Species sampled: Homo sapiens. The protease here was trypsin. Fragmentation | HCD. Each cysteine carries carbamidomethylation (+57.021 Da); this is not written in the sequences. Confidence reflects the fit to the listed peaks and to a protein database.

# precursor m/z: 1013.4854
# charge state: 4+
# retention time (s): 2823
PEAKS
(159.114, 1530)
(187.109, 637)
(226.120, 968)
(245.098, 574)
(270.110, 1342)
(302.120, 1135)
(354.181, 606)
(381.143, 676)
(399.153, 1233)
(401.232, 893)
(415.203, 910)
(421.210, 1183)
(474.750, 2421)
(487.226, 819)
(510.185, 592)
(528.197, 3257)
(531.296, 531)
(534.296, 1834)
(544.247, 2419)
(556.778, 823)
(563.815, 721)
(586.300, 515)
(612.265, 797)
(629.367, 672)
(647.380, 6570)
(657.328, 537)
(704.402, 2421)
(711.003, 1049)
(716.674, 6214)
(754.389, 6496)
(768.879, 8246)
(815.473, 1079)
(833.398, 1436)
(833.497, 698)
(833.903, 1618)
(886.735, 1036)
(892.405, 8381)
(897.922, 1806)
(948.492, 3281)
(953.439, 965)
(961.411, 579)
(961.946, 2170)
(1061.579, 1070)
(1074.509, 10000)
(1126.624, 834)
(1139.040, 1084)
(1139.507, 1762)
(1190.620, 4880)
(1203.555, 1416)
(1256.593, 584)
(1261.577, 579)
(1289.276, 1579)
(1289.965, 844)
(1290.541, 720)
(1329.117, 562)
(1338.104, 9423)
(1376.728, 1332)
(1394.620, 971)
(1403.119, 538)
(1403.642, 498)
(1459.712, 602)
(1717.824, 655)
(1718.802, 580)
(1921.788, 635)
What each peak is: 159.114 is a2; 187.109 is b2; 226.120 is PQ internal; 245.098 is PM(+15.99) internal; 270.110 is PGD internal; 302.120 is GPM(+15.99) internal; 354.181 is PQQ internal; 399.153 is EPGD internal; 415.203 is IGPM(+15.99) internal; 421.210 is PPPE internal; 487.226 is PM(+15.99)LE internal; 528.197 is PGDEE internal; 534.296 is PPPEL internal; 556.778 is y10^2; 586.300 is y5; 612.265 is PQQEE internal; 647.380 is PPPELI internal; 657.328 is y6; 716.674 is y19^3; 754.389 is y7; 768.879 is y14^2; 815.473 is b8-H2O; 833.398 is y15^2; 833.903 is y15^2 M+1; 892.405 is y24^3; 897.922 is y16^2; 953.439 is y17-NH3^2; 961.946 is y17^2; 1074.509 is y19^2; 1139.040 is y20^2; 1203.555 is y21^2; 1256.593 is y34^3; 1338.104 is y24^2; 1376.728 is b13
Shortlist: {"SVPPPELIGPM(+15.99)LEPGDEEPQQEEPPTESRDPAPGQER": "90%"}
PTMs: oxidation on M11
Molecular formula: C172H268N46O65S
Intensity explained: 71%
Source protein: X antigen family member 3 (XAGE3, Q8WTP9)
Position in protein: 16-52
Observed mass: 4049.912 Da
Order taken from the database: S1-V2, P4-E13, P14-D16, P19-Q20, P24-E27, S28-D30, P33-R37